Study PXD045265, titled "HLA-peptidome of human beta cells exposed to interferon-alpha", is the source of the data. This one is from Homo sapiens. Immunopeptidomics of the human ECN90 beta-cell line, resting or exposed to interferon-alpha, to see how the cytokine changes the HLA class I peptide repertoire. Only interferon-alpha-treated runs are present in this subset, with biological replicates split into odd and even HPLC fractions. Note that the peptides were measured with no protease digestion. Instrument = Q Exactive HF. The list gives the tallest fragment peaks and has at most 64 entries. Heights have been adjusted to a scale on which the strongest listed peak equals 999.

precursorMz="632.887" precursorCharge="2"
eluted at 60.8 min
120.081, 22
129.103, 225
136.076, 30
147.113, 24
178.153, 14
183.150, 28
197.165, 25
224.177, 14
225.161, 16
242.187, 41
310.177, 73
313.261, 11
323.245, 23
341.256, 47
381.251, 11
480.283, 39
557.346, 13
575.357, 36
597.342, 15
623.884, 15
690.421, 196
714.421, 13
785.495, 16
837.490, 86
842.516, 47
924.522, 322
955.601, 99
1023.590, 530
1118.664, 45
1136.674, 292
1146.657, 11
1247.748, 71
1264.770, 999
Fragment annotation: y1 +K = 147.113, y2 +Y = 310.177, y4 +GI = 480.283, y6 +PI = 690.421, y7 +F = 837.490, y8 +S = 924.522, y9 +V = 1023.590, y10 +L = 1136.674, b2 +KL = 242.187, b3 +V = 341.256, b5 +SF = 575.357, b7 +PI = 785.495, b8 +G = 842.516, b9 +I = 955.601, b10 +Y = 1118.664, y1-H2O = 129.103, b2-H2O = 224.177, b2-NH3 = 225.161, b3-H2O = 323.245, b5-H2O = 557.346, a3 = 313.261, p-H2O^2+ = 623.884, p = 1264.770, int. PIGI = 381.251, immonium F = 120.081, immonium Y = 136.076
Candidates, best first: {"KLVSFPIGIYK": "99%"}
Monoisotopic mass: 1263.7591 Da; Backbone bonds with an ion: 9 of 10; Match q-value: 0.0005; From protein: Leucine-rich repeat-containing protein 20 (LRRC20, Q8TCA0); Position in protein: 33-43; Protein's organism: Homo sapiens; Neutral mass: 1263.759 Da; Order not shown by the fragments: P6-I7